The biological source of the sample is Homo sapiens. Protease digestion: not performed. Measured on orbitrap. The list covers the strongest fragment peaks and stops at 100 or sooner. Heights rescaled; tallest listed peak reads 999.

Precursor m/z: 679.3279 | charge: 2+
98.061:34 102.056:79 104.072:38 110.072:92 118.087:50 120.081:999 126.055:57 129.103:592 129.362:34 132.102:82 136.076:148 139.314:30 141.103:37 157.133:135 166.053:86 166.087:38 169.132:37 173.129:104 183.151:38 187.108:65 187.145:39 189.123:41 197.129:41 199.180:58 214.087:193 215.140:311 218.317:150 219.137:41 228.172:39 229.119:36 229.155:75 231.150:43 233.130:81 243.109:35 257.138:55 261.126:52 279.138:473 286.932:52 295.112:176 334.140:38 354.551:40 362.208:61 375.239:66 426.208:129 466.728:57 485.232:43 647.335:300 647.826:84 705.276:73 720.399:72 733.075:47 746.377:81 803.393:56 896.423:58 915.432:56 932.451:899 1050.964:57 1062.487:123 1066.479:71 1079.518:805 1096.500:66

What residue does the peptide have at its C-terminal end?
Leucine or isoleucine, symbol L/I.

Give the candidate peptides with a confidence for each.
KVFNQEGEFM[Oxidation]L [99%]

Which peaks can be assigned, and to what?
102.056 [imm E], 120.081 [imm F], 132.102 [y1], 215.140 [y2-CH4SO], 228.172 [b2], 243.109 [internal-NQ], 261.126 [y2-H2O], 279.138 [y2], 295.112 [internal-FM[Oxidation]], 334.140 [internal-GEF], 362.208 [y3-CH4SO], 375.239 [b3], 426.208 [y3], 466.728 [b8++], 746.377 [b6], 803.393 [b7], 915.432 [b8-NH3], 932.451 [b8], 1062.487 [b9-NH3], 1079.518 [b9]

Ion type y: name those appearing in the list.
y1, y2 and y3.

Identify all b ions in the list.
b2, b3, b6, b7, b8 and b9.